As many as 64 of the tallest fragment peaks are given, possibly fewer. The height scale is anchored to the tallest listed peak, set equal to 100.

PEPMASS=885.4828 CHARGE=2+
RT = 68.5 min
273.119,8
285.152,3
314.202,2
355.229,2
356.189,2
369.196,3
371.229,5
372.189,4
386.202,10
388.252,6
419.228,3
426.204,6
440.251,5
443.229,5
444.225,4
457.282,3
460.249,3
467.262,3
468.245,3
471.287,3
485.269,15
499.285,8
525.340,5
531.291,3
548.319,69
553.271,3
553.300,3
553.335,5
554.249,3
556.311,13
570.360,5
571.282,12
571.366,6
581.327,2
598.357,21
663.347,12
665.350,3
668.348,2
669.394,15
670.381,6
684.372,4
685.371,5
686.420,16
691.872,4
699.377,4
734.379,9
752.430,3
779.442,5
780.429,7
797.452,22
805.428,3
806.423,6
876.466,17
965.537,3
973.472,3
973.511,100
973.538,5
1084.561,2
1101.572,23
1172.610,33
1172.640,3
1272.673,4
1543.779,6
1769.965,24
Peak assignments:
548.319 y4
663.347 y5
734.379 y6
805.428 y7
876.466 y8
973.511 y9
1101.572 y10
1172.610 y11
1543.779 y15
314.202 b3
371.229 b4
499.285 b5
598.357 b6
669.394 b7
797.452 b8
965.537 b10
531.291 y4-NH3
1084.561 y10-NH3
581.327 b6-NH3
779.442 b8-H2O
780.429 b8-NH3
570.360 a6
1769.965 p
273.119 SGQ internal
372.189 SGQV internal
386.202 LSGQ internal
Potential peptides:
1) LLSGQVAQPAAADPLYR (prob. 0.99)
Formula: C79H128N22O24
Calculated monoisotopic mass: 1768.9472 Da
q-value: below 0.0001
Taxon: Schizosaccharomyces pombe
Measured neutral mass: 1768.951 Da
Order not shown by the fragments: P14-R17

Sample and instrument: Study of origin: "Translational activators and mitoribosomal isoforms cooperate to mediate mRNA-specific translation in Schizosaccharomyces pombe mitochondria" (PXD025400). This sample is of Schizosaccharomyces pombe 927 origin. Sample conditions: material: mitochondria; extract: anti-cMyc immunoprecipitate. The proteins had been digested by trypsin. The data come from timsTOF Pro.